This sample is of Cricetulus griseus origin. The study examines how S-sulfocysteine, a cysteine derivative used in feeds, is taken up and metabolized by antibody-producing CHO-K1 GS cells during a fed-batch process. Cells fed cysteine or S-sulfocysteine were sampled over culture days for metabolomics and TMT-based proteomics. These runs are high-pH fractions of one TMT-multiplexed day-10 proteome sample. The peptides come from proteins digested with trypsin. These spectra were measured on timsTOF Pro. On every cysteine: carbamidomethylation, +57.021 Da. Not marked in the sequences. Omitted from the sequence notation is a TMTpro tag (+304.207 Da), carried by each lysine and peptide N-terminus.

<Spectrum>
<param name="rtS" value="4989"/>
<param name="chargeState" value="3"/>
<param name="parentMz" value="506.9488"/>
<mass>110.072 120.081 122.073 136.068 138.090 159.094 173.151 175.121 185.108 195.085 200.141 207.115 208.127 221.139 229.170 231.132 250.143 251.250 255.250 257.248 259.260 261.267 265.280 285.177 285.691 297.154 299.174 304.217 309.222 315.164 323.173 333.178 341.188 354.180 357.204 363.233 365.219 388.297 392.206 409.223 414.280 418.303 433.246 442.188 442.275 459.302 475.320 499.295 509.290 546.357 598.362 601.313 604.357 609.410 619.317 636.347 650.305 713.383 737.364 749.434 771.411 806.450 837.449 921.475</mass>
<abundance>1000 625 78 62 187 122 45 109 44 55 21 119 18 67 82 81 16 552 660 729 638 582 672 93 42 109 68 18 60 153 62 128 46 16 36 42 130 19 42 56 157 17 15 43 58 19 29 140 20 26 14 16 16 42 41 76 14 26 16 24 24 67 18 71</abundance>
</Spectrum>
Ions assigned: 110.072 is immonium H; 120.081 is immonium F; 175.121 is y1; 297.154 is internal QVS-H2O; 299.174 is internal GLQ; 315.164 is internal QVS; 357.204 is b4++; 409.223 is y3; 414.280 is a1; 433.246 is b6-H2O++; 442.275 is b1; 499.295 is b2; 598.362 is b3; 619.317 is y5-NH3; 636.347 is y5; 713.383 is b4; 749.434 is y6; 806.450 is y7; 921.475 is y8
Best candidate: HGVDGLQVSFR (very high, 99%)
Monoisotopic mass: 1517.8275 Da; Error: -1.9 ppm; Share of listed intensity explained: 33%; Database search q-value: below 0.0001; Species: Cricetulus griseus; Measured neutral mass: 1517.825 Da; Order not fixed by the main ion series: Q7-V8, S9-F10